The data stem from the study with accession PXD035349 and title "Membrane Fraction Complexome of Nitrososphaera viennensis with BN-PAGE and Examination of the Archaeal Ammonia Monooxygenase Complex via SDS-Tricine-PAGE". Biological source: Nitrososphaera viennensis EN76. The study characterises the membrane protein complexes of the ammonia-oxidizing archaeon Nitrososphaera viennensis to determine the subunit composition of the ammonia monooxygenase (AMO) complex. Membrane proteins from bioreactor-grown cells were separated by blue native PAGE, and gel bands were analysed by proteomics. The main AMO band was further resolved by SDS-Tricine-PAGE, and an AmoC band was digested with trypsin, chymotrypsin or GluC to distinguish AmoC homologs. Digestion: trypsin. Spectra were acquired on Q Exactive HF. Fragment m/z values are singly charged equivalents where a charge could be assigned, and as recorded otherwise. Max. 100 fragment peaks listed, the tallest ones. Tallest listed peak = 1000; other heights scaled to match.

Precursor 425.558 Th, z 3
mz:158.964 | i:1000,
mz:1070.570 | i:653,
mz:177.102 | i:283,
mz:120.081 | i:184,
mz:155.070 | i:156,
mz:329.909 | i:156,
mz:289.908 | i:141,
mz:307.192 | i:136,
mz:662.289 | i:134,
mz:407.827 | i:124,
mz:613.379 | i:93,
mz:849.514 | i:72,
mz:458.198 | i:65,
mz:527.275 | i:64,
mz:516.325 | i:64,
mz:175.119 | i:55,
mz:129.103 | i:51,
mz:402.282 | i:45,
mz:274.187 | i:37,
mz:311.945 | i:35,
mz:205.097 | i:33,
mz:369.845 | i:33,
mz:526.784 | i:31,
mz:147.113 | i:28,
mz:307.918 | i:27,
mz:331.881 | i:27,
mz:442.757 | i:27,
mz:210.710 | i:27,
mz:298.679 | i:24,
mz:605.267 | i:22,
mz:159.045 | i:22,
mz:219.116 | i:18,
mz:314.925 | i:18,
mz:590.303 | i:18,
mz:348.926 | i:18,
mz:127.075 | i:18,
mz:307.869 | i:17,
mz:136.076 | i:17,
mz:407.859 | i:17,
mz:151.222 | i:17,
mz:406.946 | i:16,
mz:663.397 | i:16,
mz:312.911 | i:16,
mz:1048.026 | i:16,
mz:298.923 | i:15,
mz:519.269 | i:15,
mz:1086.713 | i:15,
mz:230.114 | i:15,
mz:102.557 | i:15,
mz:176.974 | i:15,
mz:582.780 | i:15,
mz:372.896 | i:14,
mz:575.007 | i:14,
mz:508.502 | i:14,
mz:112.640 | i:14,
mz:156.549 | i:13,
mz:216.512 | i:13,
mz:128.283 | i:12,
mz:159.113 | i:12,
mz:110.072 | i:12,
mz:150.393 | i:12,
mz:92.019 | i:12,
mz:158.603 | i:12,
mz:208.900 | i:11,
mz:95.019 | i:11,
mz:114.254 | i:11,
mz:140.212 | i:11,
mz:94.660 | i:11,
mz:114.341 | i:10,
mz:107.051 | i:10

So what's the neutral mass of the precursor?
A neutral mass of 1273.652 Da follows from (m/z − 1.00728) × 3.

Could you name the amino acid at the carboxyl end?
R, that is, arginine.

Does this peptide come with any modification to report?
No, none.

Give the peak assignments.
y1 +R = 175.12, y2 +V = 274.19, y3 +K = 402.28, y4 +N = 516.33, y5 +P = 613.38, y5 2+ = 307.19, y7 2+ +RD = 442.76, y9 +GE = 1070.57, b2 +GF = 205.10, b6 = 662.29, y5-NH3 2+ = 298.68, y9-H2O 2+ = 526.78, y9-NH3 2+ = 527.28, a2 = 177.10, int. GERD = 458.20, Imm-F = 120.08

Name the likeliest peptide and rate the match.
GFGERDPNKVR
Probability: 0.99

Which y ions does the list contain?
y1, y2, y3, y4, y5, y7 and y9.

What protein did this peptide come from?
Peptidyl-prolyl cis-trans isomerase (NVIE_012080, A0A060HPH9), residues 73 to 83.